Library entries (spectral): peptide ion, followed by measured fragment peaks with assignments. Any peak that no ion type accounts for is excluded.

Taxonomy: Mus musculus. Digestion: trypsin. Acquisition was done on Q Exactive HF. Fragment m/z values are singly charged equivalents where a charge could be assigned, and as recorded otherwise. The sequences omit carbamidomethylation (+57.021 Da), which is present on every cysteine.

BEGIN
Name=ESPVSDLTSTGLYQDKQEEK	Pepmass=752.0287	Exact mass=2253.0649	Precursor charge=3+
m/z, rel_int, assignment
1841.876, 100, y16
2037.995, 72, y18
169.134, 28, int(PV-28)
1940.947, 21, y17
1639.815, 19, y14
1526.733, 18, y13
1754.841, 15, y15
1237.605, 11, y10
1067.501, 10, y8
197.129, 10, int(PV)
296.124, 9, b3-18
399.188, 7, int(PVSD)
189.087, 7, a2
2019.991, 6, y18-18
1338.654, 5, y11
776.380, 5, y6
619.306, 4, y10^2
661.350, 4, y5
417.198, 4, int(SDLT)
1425.682, 3, y12
284.160, 3, int(SPV)
276.155, 3, y2
229.118, 2, int(DL)
201.124, 2, int(DL-28)
533.256, 2, y4
147.113, 2, y1
199.071, 2, b2-18
395.191, 2, b4-18
482.225, 2, b5-18
258.144, 2, y2-18
217.082, 2, b2
316.150, 1, int(SDL)
387.187, 1, y3-18
669.827, 1, y11^2
END
Assignment confidence: 0.99

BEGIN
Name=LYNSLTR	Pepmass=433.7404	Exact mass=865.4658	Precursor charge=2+
m/z, rel_int, assignment
590.326, 100, y5
753.389, 38, y6
249.160, 36, a2
476.283, 13, y4
175.119, 12, y1
573.302, 7, b5-18
277.155, 7, b2
736.364, 6, y6-17
572.318, 2, y5-18
202.082, 2, int(NS)
389.252, 2, y3
276.167, 2, y2
174.087, 1, int(NS-28)
215.139, 1, int(LT)
END
Assignment confidence: 0.99